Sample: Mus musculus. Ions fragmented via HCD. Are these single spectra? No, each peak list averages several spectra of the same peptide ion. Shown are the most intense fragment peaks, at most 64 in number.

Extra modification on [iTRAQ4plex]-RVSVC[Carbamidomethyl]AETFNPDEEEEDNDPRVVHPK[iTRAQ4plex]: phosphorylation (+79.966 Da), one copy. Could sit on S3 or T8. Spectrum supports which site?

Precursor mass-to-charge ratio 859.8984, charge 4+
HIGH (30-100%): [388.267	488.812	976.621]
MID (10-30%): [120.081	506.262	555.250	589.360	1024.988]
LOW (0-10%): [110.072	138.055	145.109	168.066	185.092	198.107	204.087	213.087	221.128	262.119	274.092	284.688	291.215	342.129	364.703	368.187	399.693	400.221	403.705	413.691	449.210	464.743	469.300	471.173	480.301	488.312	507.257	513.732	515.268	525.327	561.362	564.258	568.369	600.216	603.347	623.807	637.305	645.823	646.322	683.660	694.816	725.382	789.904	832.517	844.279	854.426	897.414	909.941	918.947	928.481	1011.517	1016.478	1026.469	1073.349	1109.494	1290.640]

The site is S3, and the peptide is written [iTRAQ4plex]-RVS[Phospho]VC[Carbamidomethyl]AETFNPDEEEEDNDPRVVHPK[iTRAQ4plex]. Modification at S3 explains b5(2+) at 413.691, b6(2+) at 449.210 and b7(2+) at 513.732; modification at T8 does not.

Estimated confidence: very strong
Peak labels:
291.215  y1 +K[iTRAQ4plex]
388.267  y2 +P
525.327  y3 +H
976.621  y7
488.812  y7(2+)
603.347  y9(2+) +ND
725.382  y11(2+) +ED
789.904  y12(2+) +E
854.426  y13(2+) +E
918.947  y14(2+) +E
1024.988  y16(2+) +PD
683.660  y16(3+)
413.691  b5(2+)
897.414  b6 +A
449.210  b6(2+)
513.732  b7(2+) +E
564.258  b8(2+) +T
694.816  b10(2+) +FN
480.301  y7-17(2+)
909.941  y14-18(2+)
1016.478  y16-17(2+)
469.300  b3-98
568.369  b4-98
284.688  b4-98(2+)
364.703  b5-98(2+)
400.221  b6-98(2+)
928.481  b7-98
464.743  b7-98(2+)
1109.494  b8-18
515.268  b8-98(2+)
555.250  b8-18(2+)
1290.640  b10-98
645.823  b10-98(2+)
185.092  int(PD-28)
213.087  int(PD)
262.119  int(FN)
342.129  int(PDE)
471.173  int(PDEE)
589.360  int(PRVVH)
600.216  int(PDEEE)
110.072  imm(H)
120.081  imm(F)
145.109  cleaved tag
646.322  b10-98(2+) M+1